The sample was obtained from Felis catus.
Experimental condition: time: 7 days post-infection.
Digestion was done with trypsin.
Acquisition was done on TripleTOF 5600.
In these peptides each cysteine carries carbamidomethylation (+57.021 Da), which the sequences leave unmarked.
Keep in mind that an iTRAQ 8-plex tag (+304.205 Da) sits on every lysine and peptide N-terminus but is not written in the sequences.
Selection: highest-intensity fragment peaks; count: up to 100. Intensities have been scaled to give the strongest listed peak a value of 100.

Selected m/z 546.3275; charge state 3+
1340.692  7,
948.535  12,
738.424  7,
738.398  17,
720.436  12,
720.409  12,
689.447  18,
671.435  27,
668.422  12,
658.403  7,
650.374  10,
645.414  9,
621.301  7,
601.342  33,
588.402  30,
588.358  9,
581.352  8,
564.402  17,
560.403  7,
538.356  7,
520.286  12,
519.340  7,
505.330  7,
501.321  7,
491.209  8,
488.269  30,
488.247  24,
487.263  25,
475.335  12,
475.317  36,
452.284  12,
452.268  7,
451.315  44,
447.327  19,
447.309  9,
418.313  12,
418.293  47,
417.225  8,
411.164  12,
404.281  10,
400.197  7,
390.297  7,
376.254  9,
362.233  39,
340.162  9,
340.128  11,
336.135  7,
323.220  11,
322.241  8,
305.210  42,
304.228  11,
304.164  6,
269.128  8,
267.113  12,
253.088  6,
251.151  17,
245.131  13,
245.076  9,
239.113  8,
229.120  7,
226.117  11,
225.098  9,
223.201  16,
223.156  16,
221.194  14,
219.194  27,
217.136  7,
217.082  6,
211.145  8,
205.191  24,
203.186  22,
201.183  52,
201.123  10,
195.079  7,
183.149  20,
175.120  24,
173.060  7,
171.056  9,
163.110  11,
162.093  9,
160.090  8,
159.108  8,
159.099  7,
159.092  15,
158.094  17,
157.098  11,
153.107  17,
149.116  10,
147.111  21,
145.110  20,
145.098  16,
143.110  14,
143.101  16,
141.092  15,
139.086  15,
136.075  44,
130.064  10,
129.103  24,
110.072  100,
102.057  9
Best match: GLLTPLHLAAGNR
Confidence in the match: 0.99
Mods: only the fixed ones
Cleavages seen: 7 of 12
Protein: Ankyrin repeat domain 49 (ANKRD49, A0ABI7XKP3)
Protein's organism: Felis catus
Precursor neutral mass: 1635.961 Da
Stretches of unproven order: P5-L6, L8-N12
Labelled peaks: {"Imm-H": 110.072, "y1-NH3": 158.094, "y1": 175.120, "intact tag": 305.210, "b1": 362.233, "y4-NH3": 400.197, "a2": 447.327, "b2": 475.317, "a3": 560.403, "b3": 588.402, "y6": 601.342, "b4-H2O": 671.435, "b4": 689.447, "y7": 738.398, "y9": 948.535}